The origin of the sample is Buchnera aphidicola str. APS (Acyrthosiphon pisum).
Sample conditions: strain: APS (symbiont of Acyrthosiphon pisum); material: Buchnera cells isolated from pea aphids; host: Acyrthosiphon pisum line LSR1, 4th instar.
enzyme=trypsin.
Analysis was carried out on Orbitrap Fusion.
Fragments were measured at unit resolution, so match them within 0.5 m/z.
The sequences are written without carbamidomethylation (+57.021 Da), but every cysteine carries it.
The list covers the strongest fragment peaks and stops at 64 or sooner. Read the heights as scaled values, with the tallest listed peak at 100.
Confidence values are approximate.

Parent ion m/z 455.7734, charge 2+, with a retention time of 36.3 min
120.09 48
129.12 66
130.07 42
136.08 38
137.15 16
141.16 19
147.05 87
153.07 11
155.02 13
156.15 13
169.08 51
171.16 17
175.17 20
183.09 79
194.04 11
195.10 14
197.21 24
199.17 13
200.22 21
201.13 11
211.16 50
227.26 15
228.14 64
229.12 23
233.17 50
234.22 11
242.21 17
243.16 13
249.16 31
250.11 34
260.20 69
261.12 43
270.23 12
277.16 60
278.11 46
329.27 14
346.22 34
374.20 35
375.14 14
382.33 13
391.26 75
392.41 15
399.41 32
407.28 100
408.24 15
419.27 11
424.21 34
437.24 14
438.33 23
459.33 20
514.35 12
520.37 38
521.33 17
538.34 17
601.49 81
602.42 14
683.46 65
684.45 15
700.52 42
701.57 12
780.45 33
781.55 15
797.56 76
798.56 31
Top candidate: LNYIFLK, 0.99
Modified residues: none
Formula: C46H71N9O10
Monoisotopic mass: 909.5324 Da
Matched intensity: 47%
Cleavages seen: 6 of 6
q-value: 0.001
Precursor neutral mass: 909.532 Da
Assignments: 147.05: y1 | 260.20: y2 | 407.28: y3 | 520.37: y4 | 683.46: y5 | 797.56: y6 | 399.41: y6²⁺ | 228.14: b2 | 391.26: b3 | 129.12: y1-H2O | 242.21: y2-H2O | 211.16: b2-NH3 | 374.20: b3-NH3 | 200.22: a2 | 120.09: immonium F | 136.08: immonium Y | 392.41: b3 iso1 | 408.24: y3 iso1 | 521.33: y4 iso1 | 684.45: y5 iso1 | 798.56: y6 iso1